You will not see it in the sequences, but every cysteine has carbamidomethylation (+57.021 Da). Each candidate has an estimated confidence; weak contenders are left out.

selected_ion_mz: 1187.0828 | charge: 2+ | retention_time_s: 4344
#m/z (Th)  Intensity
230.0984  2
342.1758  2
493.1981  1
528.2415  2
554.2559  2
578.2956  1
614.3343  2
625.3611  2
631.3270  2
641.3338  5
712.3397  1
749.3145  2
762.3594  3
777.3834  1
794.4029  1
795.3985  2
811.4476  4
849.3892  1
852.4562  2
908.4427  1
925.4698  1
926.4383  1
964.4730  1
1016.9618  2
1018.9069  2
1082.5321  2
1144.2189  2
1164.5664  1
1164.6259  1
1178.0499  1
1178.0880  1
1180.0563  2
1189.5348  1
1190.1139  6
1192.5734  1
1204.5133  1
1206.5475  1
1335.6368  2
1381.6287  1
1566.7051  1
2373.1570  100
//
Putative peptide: GGNIGELAVNGTVNDLSMCGAVPK - strong, 90%
Molecular formula: C98H165N29O35S2 | Matched intensity: 71% | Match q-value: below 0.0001 | Protein: Hydrogenase expression/formation protein HypE (BKM63_22890, A0A1J7BM20) | Observed mass: 2372.151 Da
Fragment ions: 631.3270 -> y6, 762.3594 -> y7, 849.3892 -> y8, 342.1758 -> b4, 528.2415 -> b6, 641.3338 -> b7, 925.4698 -> b10, 794.4029 -> b9-NH3, 908.4427 -> b10-NH3, 964.4730 -> b11-H2O, 1178.0880 -> precursor-H2O++, 2373.1570 -> precursor

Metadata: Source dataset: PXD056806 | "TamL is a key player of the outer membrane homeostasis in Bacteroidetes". Sample organism: Flavobacterium johnsoniae. Recorded for this sample: medium: CYE medium. Digested with trypsin. MS/MS acquired on timsTOF Pro.